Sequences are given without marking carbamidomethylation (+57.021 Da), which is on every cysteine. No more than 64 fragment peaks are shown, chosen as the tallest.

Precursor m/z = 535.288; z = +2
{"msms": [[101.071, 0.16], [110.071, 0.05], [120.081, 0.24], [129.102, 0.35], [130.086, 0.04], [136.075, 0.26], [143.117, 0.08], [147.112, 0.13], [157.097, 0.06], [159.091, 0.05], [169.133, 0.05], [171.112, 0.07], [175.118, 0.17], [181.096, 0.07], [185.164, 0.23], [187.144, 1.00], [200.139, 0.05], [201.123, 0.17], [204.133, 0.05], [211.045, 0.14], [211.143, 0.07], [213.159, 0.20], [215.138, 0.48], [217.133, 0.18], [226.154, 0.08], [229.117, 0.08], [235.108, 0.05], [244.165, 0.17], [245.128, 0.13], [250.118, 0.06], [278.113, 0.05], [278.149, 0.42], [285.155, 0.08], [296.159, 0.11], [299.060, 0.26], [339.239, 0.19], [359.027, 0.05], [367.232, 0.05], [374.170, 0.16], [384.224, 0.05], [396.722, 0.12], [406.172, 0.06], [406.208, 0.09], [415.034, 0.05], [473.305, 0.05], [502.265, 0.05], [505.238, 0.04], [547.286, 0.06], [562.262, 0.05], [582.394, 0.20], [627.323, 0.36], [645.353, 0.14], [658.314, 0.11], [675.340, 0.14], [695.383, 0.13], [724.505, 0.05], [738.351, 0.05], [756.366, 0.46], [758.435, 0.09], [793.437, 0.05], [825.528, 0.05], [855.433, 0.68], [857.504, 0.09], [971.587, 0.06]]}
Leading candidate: TLVEGFFTR (95%)
Calculated monoisotopic mass: 1068.5604 Da
Intensity explained: 37%
Cleavages seen: 4 of 8
From protein: ubiquitinyl hydrolase 1 (LOC116303600, A0A6P8IRN9)
Measured neutral mass: 1068.561 Da
Order taken from the database: T1-L2, G5-T8
Peaks accounted for: 175.12 -> y1, 627.32 -> y5, 756.37 -> y6, 855.43 -> y7, 215.14 -> b2, 406.21 -> y3-NH3, 738.35 -> y6-H2O, 187.14 -> a2, 120.08 -> Imm-F
Looks chimeric with: VLVIGDLGVGK (2+), giving 147.11 -> y1, 204.13 -> y2, 213.16 -> b2, 473.31 -> y5, 645.35 -> y7, 758.44 -> y8, 857.50 -> y9

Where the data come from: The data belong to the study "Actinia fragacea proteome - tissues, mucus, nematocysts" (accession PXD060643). Source species: Actinia fragacea. Sample details: material: nematocysts; extract: SDT buffer protein extract, trypsin digest. Proteins were proteolysed with trypsin. Acquisition was done on Q Exactive HF.